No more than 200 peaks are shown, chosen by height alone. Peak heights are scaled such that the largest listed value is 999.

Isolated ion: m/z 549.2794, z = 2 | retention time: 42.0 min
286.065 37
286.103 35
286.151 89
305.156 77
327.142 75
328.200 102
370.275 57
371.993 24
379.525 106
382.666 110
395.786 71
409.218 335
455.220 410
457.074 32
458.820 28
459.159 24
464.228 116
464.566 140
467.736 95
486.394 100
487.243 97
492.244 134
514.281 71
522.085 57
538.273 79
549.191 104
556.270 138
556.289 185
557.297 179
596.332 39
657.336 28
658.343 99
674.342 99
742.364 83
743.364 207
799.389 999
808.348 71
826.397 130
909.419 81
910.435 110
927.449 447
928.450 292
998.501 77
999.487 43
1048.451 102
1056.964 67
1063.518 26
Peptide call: VAQGWFSFR (confidence 0.99)
Modifications: none; Calculated monoisotopic mass: 1096.5454 Da; Explained intensity: 48%; Cleavages seen: 5 of 8; Order taken from the database: V1-A2, S7-R9
Fragment ions: {"409.218": "y3", "556.289": "y4", "742.364": "y5", "799.389": "y6", "927.449": "y7", "464.228": "y7^2", "538.273": "y4-18", "455.220": "y7-18^2", "928.450": "y7+i"}

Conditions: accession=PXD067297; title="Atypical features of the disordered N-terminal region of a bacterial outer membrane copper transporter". This one is from Caulobacter vibrioides NA1000. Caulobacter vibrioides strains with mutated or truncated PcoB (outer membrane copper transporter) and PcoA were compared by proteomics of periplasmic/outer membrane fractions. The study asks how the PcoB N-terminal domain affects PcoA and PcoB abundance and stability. The sample: strain: NA1000; medium: PYE. Digested with trypsin. The instrument in this experiment was timsTOF Pro.